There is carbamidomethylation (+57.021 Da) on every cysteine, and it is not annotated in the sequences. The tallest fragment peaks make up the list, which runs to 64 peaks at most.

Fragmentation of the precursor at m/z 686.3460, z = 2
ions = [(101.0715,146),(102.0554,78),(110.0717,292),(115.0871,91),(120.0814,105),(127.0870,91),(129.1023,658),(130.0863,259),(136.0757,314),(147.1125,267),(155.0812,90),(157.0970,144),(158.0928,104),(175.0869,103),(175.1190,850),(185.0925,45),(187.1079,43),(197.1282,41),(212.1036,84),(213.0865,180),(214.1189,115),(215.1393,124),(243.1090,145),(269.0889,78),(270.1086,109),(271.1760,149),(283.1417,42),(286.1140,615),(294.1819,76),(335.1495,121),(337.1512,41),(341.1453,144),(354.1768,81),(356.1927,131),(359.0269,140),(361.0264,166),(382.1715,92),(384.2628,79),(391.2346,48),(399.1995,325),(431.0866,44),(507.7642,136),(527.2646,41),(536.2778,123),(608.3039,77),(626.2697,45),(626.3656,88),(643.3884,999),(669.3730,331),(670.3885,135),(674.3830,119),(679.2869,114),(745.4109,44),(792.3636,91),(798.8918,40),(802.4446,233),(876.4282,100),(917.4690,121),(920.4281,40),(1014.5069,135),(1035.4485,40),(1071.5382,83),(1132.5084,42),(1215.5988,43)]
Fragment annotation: 175.1190 is y1, 674.3830 is y5, 745.4109 is y6, 802.4446 is y7, 917.4690 is y8, 507.7642 is y9(2+), 1071.5382 is y10, 536.2778 is y10(2+), 1215.5988 is y12, 608.3039 is y12(2+), 157.0970 is b1, 214.1189 is b2, 158.0928 is y1-NH3, 527.2646 is y10-H2O(2+), 283.1417 is b3-H2O, 129.1023 is a1, 270.1086 is int(GPD), 341.1453 is int(PDGA), 102.0554 is imm(E)
Ranked matches:
  [+43.0058]-LGSGPDGAEEIKR: 99%
Molecular formula: C56H94N18O22
Calculated mass: 1370.6790 Da
Error: -1.1 ppm
Explained intensity: 32%
Bond coverage: 9 of 12
From protein: Ribosomal protein S6 kinase alpha-1 (RPS6KA1, Q15418)
Position in protein: 305-317
Precursor neutral mass: 1370.677 Da
Stretches of unproven order: E9-K12

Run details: This one is from Homo sapiens. Digestion protease: trypsin. Precursors were fragmented using HCD.